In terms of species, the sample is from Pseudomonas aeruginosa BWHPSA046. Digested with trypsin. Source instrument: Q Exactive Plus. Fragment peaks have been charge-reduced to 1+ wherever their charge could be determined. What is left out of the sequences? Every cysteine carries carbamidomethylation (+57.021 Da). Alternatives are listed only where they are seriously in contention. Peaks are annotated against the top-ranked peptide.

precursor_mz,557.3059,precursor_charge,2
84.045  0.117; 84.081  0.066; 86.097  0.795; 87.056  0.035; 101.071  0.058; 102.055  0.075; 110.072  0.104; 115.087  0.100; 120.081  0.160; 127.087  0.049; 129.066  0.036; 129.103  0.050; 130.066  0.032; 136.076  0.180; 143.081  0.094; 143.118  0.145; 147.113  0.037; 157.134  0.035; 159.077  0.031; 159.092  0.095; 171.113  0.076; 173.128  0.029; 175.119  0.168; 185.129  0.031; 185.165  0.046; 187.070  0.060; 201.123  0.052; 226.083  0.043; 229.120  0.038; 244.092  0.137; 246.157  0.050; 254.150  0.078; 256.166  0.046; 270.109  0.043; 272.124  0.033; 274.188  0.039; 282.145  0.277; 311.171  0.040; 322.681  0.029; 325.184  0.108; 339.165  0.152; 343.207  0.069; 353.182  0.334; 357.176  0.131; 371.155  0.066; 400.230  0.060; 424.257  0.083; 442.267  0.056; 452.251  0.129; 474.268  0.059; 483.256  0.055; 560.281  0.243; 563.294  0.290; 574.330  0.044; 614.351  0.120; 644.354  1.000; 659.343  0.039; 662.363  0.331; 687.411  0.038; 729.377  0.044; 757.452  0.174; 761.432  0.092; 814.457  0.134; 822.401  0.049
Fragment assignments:
m/z 175.119: y1 +R
m/z 246.157: y2 +A
m/z 343.207: y3 +P
m/z 563.294: y5 +GY
m/z 662.363: y6 +V
m/z 761.432: y7 +V
m/z 282.145: b3 +(-17.03)-QAV
m/z 353.182: b4 +A
m/z 452.251: b5 +V
m/z 84.045: a1
m/z 254.150: a3
m/z 325.184: a4
m/z 424.257: a5
m/z 256.166: internal-VVG
m/z 101.071: Imm-Q
m/z 136.076: Imm-Y
Top candidate: (-17.03)-QAVAVVGYPAR
Est. probability: 0.95
PTMs: cyclisation to pyroglutamate on the N-terminus
Formula: C51H80N14O14
Calculated monoisotopic mass: 1112.5978 Da
Share of listed intensity explained: 32%
Bonds covered: 7 of 10
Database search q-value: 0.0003
Measured neutral mass: 1112.597 Da
Likely co-fragmented peptide: EGIGIPFPQR, 2+, precursor 557.31. Ions: b2 187.070, b4 357.176, y3 400.230, y5 644.354, y7 814.457